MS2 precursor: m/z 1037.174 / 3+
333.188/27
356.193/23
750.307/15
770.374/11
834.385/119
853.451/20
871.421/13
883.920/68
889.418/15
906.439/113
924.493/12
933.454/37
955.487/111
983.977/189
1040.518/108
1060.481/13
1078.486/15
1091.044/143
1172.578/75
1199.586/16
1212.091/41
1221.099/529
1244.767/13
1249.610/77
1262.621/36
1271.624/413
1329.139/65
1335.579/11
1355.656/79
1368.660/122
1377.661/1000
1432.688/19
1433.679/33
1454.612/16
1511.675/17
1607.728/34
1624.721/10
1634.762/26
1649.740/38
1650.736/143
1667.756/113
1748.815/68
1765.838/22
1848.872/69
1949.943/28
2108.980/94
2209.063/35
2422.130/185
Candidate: NLQPDTPYTITVVPVYTEGDGGRTSDTGR
P(correct): 99%
Mods: none
Calculated mass: 3108.5000 Da
Source protein: Collagen alpha-1(XII) chain (Col12a1, Q60847)
Position in protein: 1904-1932
Precursor neutral mass: 3108.500 Da
Order not fixed by the main ion series: N1-Q3, P14-E18, G19-D20, G21-D26, T27-R29
Identified fragments: 333.188 y3; 906.439 y9; 1078.486 y11; 1667.756 y16; 834.385 y16(2+); 883.920 y17(2+); 933.454 y18(2+); 983.977 y19(2+); 1040.518 y20(2+); 1091.044 y21(2+); 1172.578 y22(2+); 1221.099 y23(2+); 1271.624 y24(2+); 1329.139 y25(2+); 1377.661 y26(2+); 356.193 b3; 889.418 y9-NH3; 1060.481 y11-H2O; 1454.612 y14-NH3; 1649.740 y16-H2O; 1650.736 y16-NH3; 1748.815 y17-H2O; 1848.872 y18-NH3; 1212.091 y23-H2O(2+); 1262.621 y24-H2O(2+); 1368.660 y26-H2O(2+); 1432.688 y27-H2O(2+)

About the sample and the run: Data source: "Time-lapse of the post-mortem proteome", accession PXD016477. Source species: Mus musculus. This study follows the proteome of the mouse mandible (dentary) through post-mortem time to see which cellular pathways persist or change after death. Dentaries from adult male mice kept at 21 °C after death were collected at 1, 3, 6, 24, 96, 168 and 720 h post-mortem, with three or four dentaries per time point, and compared by label-free spectral counting. Dentaries cleaned, crushed, HCl-demineralised; pellet resuspended in ammonium bicarbonate/DTT/urea, trypsin digested; nano-LC C18 120 min gradient on Q Exactive, DDA top-10, label-free spectral counting. Conditions of this sample: strain: CBB6F1; material: mandible (dentary); genotype: wild type; treatment: post-mortem at 21 °C; time: 24 h post-mortem. The digest was prepared with trypsin. Source instrument: Q Exactive.